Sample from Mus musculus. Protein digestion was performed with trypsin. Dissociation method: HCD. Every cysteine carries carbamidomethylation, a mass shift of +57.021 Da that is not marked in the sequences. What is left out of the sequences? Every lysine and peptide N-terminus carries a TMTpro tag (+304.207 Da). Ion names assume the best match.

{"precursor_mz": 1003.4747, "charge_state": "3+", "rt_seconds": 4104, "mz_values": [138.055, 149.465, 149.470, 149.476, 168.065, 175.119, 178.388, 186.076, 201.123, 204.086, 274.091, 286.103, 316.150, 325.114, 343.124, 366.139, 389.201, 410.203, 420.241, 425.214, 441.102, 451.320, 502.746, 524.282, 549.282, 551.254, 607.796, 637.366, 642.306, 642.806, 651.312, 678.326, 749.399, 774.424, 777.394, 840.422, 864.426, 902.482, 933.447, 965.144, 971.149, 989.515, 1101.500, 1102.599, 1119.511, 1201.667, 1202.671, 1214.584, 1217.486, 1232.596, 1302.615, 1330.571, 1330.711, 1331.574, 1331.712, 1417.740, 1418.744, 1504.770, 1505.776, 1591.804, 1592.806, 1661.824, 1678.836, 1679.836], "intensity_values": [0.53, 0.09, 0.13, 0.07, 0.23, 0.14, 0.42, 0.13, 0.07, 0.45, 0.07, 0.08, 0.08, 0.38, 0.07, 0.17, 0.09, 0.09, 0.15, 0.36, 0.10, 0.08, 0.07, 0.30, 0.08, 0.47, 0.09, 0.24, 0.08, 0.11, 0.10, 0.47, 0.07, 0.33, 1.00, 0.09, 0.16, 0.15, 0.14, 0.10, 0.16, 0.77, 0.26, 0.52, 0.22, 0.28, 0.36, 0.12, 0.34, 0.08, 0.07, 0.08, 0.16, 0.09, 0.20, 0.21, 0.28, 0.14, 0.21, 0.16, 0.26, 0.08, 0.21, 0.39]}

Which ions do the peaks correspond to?
777.394 -> b4; 989.515 -> y8; 1102.599 -> y9; 678.326 -> b3; 1679.836 -> y15+i; 1202.671 -> y10+i; 425.214 -> y3; 1217.486 -> b8; 774.424 -> y6; 524.282 -> y4; 1418.744 -> y12+i; 1201.667 -> y10; 1592.806 -> y14+i; 637.366 -> y5; 1119.511 -> b8-H3PO4; 1505.776 -> y13+i; 1678.836 -> y15; 1417.740 -> y12; 1331.712 -> y11+i; 1330.711 -> y11; 864.426 -> b5; 1591.804 -> y14; 902.482 -> y7; 420.241 -> b1; 1504.770 -> y13; 175.119 -> y1; 933.447 -> b6-H3PO4; 441.102 -> int(SS(ph)AD); 1331.574 -> b9+i; 1661.824 -> y15-NH3; 1330.571 -> b9; 1232.596 -> b9-H3PO4; 549.282 -> b2; 316.150 -> int(EVS); 201.123 -> int(IS); 749.399 -> a4

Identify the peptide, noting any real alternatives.
DEEVSS(ph)ADISSSSEVISQHLVSYR (0.95)

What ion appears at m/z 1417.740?
For m/z 1417.740, the assignment is y12: the last 12 residues (SEVISQHLVSYR), charge 1+.